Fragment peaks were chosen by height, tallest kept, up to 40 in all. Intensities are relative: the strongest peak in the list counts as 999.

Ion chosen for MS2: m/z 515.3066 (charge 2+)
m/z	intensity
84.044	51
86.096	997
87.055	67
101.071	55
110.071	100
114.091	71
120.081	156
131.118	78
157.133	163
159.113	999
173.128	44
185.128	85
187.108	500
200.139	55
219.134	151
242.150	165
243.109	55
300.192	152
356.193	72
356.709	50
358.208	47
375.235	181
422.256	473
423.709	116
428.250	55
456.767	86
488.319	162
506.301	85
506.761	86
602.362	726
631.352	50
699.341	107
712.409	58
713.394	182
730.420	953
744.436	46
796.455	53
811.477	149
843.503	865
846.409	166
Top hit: SVIQNLRTV
Confidence: near certain, 99%
Modifications: none | Molecular formula: C44H80N14O14 | Theoretical neutral mass: 1028.5978 Da | Explained intensity: 84% | Bonds covered: 7 of 8 | Species: Homo sapiens | Precursor neutral mass: 1028.599 Da
Labelled peaks: a2 159.113, immonium L/I 86.096, y6 730.420, y7 843.503, y5 602.362, b2 187.108, y7(2+) 422.256, y6-NH3 713.394, y3 375.235, internal IQ 242.150, y4 488.319, b3 300.192, y2 219.134, b7 811.477, b8(2+) 456.767, precursor-H2O(2+) 506.301, internal IQN 356.193, immonium N 87.055, y6-H2O 712.409, b4 428.250, immonium Q 101.071, internal QN 243.109, immonium Q-NH3 84.044, y6-H2O(2+) 356.709, y3-NH3 358.208

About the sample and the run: This sample is of Homo sapiens origin. The sample: run type: fraction series; strain: SK-N-MC expressing HLA-A*02:01; material: cells; health: Ewing sarcoma; treatment: interferon gamma; dose: 100 IU/mL; time: 24 h; extract: HLA class I peptides (bb7.2 immunoprecipitation); fraction: 9. Prep note: protease digestion skipped. Tandem mass spectra were obtained on Orbitrap Fusion by means of HCD fragmentation.